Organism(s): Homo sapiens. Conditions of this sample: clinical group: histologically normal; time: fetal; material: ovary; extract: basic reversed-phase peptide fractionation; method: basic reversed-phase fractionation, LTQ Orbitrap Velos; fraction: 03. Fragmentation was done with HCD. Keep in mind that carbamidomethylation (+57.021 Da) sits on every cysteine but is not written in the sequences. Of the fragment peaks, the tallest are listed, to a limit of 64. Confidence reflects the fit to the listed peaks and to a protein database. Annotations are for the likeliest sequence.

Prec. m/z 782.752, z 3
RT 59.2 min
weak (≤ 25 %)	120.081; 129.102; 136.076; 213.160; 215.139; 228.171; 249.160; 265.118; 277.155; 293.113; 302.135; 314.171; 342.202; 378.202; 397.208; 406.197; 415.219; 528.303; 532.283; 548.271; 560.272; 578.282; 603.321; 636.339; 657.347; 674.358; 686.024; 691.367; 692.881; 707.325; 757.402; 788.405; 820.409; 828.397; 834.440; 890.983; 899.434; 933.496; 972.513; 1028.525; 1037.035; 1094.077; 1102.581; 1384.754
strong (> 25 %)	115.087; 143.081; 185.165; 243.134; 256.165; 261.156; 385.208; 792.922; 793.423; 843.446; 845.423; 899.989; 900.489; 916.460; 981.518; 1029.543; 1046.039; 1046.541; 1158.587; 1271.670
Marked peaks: y2 at 261.156; y4 at 532.283; y5 at 603.321; y6 at 674.358; y7 at 788.405; y8 at 845.423; y9 at 916.460; y10 at 1029.543; y11 at 1158.587; y12 at 1271.670; y12^2 at 636.339; y13 at 1384.754; y13^2 at 692.881; y14^2 at 757.402; y15^2 at 792.922; y16^2 at 843.446; y17^2 at 899.989; y18^2 at 981.518; y19^2 at 1046.039; y20^2 at 1102.581; b1 at 143.081; b2 at 256.165; b3 at 385.208; b4 at 548.271; y1-H2O at 129.102; y8-NH3 at 828.397; y9-NH3 at 899.434; y16-H2O^2 at 834.440; y17-H2O^2 at 890.983; y18-H2O^2 at 972.513; y19-H2O^2 at 1037.035; y20-NH3^2 at 1094.077; a1 at 115.087; a2 at 228.171; int LT at 215.139; int LE at 243.134; int YL-CO at 249.160; int EY-CO at 265.118; int YL at 277.155; int EY at 293.113; int TAE at 302.135; int AEI at 314.171; int YLT at 378.202; int LEY at 406.197; int LTAE at 415.219; imm Y at 136.076; y15^2 M+1 at 793.423; y17^2 M+1 at 900.489; y19^2 M+1 at 1046.541
Shortlist:
1. [+43.0058]-VLEYLTAEILELAGNAARDNK (very strong, 99%)
PTMs: carbamylation on the N-terminus | Elemental formula: C102H168N28O35 | Theoretical neutral mass: 2345.2227 Da | Backbone bonds with an ion: 18 of 20